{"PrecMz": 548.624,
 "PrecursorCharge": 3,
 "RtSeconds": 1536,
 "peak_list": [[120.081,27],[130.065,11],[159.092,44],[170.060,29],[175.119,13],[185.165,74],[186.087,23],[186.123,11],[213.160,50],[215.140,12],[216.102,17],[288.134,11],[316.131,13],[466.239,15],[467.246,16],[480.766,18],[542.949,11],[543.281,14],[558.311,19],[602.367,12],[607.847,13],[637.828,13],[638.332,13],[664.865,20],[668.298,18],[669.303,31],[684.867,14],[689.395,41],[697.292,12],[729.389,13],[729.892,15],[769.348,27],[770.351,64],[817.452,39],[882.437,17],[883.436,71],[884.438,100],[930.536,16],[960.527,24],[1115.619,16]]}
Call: ANALANEPDLNKAFR
Posterior probability: 90%
Alternative assignments: n/a
Mods: none
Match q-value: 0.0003
Protein: Chromosome segregation protein (Celly_2408, F0RHF9)
Location: 285-299
Fragment annotation: 120.081: imm. F; 175.119: y1+; 186.087: b2+; 480.766: y8++; 542.949: prec-NH3+++; 543.281: prec-NH3+++ 13C; 637.828: y11++; 638.332: y11++ 13C; 729.892: y13++; 960.527: y8+

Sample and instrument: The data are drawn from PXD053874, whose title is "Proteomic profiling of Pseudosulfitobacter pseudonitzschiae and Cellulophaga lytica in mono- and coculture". Organisms in this study: Cellulophaga lytica and Pseudosulfitobacter pseudonitzschiae. The protein sample was treated with trypsin for digestion. The fragmentation method was HCD, and the measurements were made on Orbitrap Exploris 480.